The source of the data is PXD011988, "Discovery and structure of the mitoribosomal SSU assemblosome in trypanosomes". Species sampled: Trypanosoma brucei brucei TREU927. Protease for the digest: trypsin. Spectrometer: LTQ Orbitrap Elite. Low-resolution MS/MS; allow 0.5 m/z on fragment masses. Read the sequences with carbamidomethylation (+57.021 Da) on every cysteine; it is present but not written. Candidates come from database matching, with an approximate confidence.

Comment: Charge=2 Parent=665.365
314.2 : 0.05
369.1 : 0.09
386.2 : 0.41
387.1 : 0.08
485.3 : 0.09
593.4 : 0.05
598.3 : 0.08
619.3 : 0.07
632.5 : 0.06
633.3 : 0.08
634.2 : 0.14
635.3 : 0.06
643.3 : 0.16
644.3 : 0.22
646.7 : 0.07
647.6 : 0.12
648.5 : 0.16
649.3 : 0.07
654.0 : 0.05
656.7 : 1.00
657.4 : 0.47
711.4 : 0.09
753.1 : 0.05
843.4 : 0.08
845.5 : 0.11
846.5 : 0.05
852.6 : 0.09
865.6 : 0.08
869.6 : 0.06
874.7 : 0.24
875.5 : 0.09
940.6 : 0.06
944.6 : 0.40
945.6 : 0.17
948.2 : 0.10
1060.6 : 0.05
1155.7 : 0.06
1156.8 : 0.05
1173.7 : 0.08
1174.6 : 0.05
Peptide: RNDVLLSAATNR 99%
Mods: none
Molecular formula: C54H96N20O19
Theoretical neutral mass: 1328.7161 Da
Intensity explained: 52%
Source protein: Metallo-beta-lactamase domain-containing protein (Tb08.26A17.700, Q57XC4)
Order not shown by the fragments: N2-D3, S7-A8, T10-R12
Interpreted peaks: [(369.1, "b3-NH3"), (386.2, "b3"), (387.1, "b3 13C"), (485.3, "b4"), (598.3, "b5"), (619.3, "y6"), (656.7, "precursor-H2O++"), (711.4, "b6"), (845.5, "y8"), (846.5, "y8 13C"), (869.6, "b8"), (940.6, "b9"), (944.6, "y9"), (945.6, "y9 13C"), (1173.7, "y11"), (1174.6, "y11 13C")]